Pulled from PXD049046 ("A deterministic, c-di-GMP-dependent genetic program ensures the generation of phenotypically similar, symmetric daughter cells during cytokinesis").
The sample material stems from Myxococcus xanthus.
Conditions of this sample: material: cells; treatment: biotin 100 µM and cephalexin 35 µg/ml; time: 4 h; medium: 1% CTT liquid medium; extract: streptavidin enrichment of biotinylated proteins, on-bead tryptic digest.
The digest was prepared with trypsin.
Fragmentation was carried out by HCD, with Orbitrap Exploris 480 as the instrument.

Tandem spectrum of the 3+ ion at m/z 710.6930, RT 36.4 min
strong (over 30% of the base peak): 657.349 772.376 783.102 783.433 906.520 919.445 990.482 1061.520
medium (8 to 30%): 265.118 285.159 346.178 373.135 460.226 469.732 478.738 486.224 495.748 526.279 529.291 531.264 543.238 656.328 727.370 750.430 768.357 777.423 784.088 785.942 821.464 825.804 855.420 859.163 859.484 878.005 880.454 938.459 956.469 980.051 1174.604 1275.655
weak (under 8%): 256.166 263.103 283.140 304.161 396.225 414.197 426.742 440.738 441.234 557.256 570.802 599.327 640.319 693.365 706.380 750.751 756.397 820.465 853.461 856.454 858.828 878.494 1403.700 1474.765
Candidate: GERIEARWAAALSATEDAGR - strong, 90%
Modified residues: none; Formula: C89H144N30O31; Theoretical neutral mass: 2129.0614 Da; Mass error: -2.0 ppm; Intensity explained: 36%; Backbone bonds with an ion: 5 of 19; Protein: SNF2/helicase domain protein (MXAN_7274, Q1CW36); Protein's organism: Myxococcus xanthus
Explained peaks: 256.166 -> internal-AAL; 265.118 -> y_5-H2O++; 373.135 -> internal-EDAG; 460.226 -> y_9++; 495.748 -> y_10++; 526.279 -> b_9-H2O++; 531.264 -> y_11++; 570.802 -> b_10++; 656.328 -> b_6; 706.380 -> b_13++; 919.445 -> y_9; 990.482 -> y_10; 1061.520 -> y_11; 1474.765 -> y_14